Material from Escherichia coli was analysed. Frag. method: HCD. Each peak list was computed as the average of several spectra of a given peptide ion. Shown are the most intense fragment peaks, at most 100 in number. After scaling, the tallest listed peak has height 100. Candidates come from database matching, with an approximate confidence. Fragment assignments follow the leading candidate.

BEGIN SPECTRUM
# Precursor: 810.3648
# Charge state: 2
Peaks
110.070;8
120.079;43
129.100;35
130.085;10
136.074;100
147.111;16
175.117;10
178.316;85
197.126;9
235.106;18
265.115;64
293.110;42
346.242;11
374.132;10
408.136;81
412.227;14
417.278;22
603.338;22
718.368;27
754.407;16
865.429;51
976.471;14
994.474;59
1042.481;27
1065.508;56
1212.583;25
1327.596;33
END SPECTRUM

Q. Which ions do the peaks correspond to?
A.
| m/z | ion |
|---|---|
| 147.111 | y1 |
| 346.242 | y3 |
| 417.278 | y4 |
| 603.338 | y6 |
| 718.368 | y7 |
| 865.429 | y8 |
| 994.474 | y9 |
| 1065.508 | y10 |
| 1212.583 | y11 |
| 1327.596 | y12 |
| 293.110 | b2 |
| 408.136 | b3 |
| 129.100 | y1-H2O |
| 130.085 | y1-NH3 |
| 976.471 | y9-H2O |
| 265.115 | a2 |
| 120.079 | imm F |
| 136.074 | imm Y |

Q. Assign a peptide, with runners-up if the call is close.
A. YEDFAEFDADAAKK (99%)

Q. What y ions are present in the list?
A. y1, y3, y4, y6, y7, y8, y9, y10, y11 and y12.

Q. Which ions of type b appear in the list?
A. b2 and b3.

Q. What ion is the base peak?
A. The ion imm Y gives the peak at m/z 136.074; it corresponds to the immonium ion of tyrosine.

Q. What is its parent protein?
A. Glutamate--tRNA ligase (gltX, P04805), residues 365 to 378.